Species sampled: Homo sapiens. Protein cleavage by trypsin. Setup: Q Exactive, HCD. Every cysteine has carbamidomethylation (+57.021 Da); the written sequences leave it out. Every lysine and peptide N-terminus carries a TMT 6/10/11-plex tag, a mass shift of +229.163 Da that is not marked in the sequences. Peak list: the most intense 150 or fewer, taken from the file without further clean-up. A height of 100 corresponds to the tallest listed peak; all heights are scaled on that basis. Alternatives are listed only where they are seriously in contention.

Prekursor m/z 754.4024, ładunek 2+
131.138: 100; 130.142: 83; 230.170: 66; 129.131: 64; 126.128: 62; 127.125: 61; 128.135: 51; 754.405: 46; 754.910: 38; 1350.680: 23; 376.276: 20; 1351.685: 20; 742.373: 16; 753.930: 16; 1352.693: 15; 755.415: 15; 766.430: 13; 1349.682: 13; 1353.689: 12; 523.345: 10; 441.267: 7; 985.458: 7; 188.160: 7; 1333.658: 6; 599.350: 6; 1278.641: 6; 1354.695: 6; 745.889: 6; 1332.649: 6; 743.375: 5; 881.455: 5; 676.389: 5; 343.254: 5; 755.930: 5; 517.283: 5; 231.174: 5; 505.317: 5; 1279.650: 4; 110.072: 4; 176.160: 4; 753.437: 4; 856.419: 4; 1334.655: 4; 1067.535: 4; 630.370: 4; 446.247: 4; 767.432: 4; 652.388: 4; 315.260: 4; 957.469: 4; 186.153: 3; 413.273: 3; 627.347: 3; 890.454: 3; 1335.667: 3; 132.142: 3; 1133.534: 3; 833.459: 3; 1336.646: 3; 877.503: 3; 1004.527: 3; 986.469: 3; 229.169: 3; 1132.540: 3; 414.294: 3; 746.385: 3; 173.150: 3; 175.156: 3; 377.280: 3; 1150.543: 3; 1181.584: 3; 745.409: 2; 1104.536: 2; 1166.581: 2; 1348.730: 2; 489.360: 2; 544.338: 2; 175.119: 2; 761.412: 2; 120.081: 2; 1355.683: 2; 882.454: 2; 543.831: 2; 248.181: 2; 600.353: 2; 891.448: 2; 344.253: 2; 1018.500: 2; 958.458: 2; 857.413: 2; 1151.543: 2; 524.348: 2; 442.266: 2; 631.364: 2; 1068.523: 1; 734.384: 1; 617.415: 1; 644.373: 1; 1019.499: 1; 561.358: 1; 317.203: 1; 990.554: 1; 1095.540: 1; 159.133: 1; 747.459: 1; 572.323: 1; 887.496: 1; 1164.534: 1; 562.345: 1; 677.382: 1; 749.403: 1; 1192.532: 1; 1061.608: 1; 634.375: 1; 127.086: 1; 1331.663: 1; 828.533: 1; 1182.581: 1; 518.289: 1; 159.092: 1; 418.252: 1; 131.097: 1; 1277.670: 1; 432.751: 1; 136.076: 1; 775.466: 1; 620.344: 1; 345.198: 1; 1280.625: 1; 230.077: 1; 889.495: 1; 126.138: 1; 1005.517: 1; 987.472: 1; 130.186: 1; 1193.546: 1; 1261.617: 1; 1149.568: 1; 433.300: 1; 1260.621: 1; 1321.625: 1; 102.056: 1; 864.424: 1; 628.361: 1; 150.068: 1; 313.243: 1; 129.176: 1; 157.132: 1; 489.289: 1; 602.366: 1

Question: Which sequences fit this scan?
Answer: {"PNWDNEFK": "99%"}

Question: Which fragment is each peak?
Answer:
tag reporter: 131.138
tag reporter: 130.142
whole tag: 230.170
tag reporter: 129.131
tag reporter: 126.128
tag reporter: 127.125
tag reporter: 128.135
prec^2: 754.405
prec^2+i: 754.910
y_1: 376.276
b_4: 742.373
prec^2+2i: 755.415
y_4: 766.430
y_2: 523.345
b_2: 441.267
b_6: 985.458
a_3: 599.350
prec-NH3^2: 745.889
b_4+i: 743.375
y_5: 881.455
whole tag+i: 231.174
b_5: 856.419
y_6: 1067.535
y_4+i: 767.432
y_3: 652.388
a_6: 957.469
a_2: 413.273
b_3: 627.347
tag reporter+i: 132.142
b_6+i: 986.469
prec-NH3^2+i: 746.385
y_1+i: 377.280
y_7: 1181.584
imm. F: 120.081
y_5+i: 882.454
a_3+i: 600.353
y_2+i: 524.348
b_2+i: 442.266
y_4-NH3: 749.403
y_3-H2O: 634.375
y_7+i: 1182.581
imm. W: 159.092
b_6+2i: 987.472
imm. E: 102.056
y_5-NH3: 864.424

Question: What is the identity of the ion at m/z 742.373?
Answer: The signal at m/z 742.373 is annotated b_4: the first 4 residues (PNWD), charge 1+.

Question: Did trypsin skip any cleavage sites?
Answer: There are none.

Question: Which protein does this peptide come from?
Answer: NADPH oxidase 2 (CYBB, P04839), residues 514 to 521.

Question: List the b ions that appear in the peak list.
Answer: b2, b3, b4, b5 and b6.